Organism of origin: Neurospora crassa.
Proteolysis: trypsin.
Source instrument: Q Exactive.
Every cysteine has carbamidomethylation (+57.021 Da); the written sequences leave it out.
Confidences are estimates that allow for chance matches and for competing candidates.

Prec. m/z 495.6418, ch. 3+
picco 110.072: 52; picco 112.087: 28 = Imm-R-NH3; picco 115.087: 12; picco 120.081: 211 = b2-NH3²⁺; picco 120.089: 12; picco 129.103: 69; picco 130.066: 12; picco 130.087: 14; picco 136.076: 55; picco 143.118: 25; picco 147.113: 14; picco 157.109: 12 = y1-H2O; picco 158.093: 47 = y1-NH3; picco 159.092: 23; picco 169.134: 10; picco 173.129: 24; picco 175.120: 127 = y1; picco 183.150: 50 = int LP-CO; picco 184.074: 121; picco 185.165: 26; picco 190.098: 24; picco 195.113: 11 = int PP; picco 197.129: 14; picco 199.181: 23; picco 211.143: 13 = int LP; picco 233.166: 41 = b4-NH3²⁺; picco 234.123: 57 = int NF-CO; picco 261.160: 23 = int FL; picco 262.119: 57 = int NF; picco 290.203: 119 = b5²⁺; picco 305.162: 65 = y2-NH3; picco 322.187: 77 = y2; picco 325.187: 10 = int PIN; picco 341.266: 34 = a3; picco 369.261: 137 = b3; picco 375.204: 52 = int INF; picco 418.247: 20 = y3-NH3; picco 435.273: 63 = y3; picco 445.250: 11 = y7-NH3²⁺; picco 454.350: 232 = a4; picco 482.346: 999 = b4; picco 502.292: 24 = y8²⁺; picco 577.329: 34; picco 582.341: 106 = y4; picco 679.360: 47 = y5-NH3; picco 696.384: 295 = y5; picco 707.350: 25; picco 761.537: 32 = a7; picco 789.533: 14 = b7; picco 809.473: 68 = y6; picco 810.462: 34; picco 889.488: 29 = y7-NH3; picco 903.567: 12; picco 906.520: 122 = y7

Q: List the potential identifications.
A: RVLLPPINFLFR (very high)